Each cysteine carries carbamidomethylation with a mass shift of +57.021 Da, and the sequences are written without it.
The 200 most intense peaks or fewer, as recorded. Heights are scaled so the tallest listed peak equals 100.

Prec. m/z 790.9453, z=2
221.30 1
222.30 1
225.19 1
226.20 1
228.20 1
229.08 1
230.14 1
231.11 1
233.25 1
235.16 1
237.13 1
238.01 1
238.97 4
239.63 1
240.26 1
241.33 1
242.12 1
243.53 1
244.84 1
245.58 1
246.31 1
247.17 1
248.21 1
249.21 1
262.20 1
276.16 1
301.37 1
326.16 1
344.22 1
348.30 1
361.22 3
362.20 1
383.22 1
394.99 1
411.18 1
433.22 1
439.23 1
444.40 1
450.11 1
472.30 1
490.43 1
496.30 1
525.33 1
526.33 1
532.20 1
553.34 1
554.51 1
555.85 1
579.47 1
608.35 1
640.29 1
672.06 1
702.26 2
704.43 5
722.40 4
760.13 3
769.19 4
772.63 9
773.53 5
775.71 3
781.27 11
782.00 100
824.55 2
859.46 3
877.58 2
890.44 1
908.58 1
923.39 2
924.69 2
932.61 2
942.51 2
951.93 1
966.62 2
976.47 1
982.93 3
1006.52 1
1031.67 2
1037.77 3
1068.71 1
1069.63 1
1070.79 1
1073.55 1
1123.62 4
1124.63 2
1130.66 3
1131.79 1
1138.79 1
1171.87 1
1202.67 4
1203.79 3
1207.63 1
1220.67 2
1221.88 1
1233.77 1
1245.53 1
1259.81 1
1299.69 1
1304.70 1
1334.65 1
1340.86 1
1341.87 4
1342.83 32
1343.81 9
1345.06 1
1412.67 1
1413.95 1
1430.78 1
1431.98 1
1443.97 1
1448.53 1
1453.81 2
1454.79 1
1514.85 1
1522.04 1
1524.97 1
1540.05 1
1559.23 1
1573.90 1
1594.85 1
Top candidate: HTPDVVLDTLEPLK[Label:2H(4)]
Certainty: high, 99%
Alternative assignments: n/a
Mods: a SILAC label on K14 | Intensity explained: 60% | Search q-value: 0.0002 | Measured neutral mass: 1579.876 Da | Order taken from the database: P3-D4, V6-D8, T9-E11, P12-K14
Peaks accounted for: 782.00 = parent-H2O 2+; 1342.83 = y12; 1343.81 = y12 iso1; 704.43 = y6; 1202.67 = b11-H2O; 722.40 = y13 2+; 238.97 = b2; 361.22 = y3; 859.46 = b8-H2O; 1203.79 = b11-H2O iso1; 1130.66 = y10; 1220.67 = b11; 1031.67 = y9; 1131.79 = y10 iso1; 362.20 = y3 iso1

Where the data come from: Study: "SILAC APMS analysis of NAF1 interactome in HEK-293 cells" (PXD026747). The sample was prepared from Homo sapiens. Affinity purification of GFP-tagged H/ACA RNP proteins (NAF1, NHP2, GAR1) from inducible HEK293 cells with SILAC labelling against control cells without the tagged protein. The aim is to map the interactome and the assembly intermediates of box H/ACA RNPs. Sample details: strain: Flp-In T-REx 293; material: cells; time: 3 h induction. Proteolysis: trypsin. The mass spectrometer was LTQ Orbitrap Elite. Expect fragment mass errors of up to 0.5 m/z.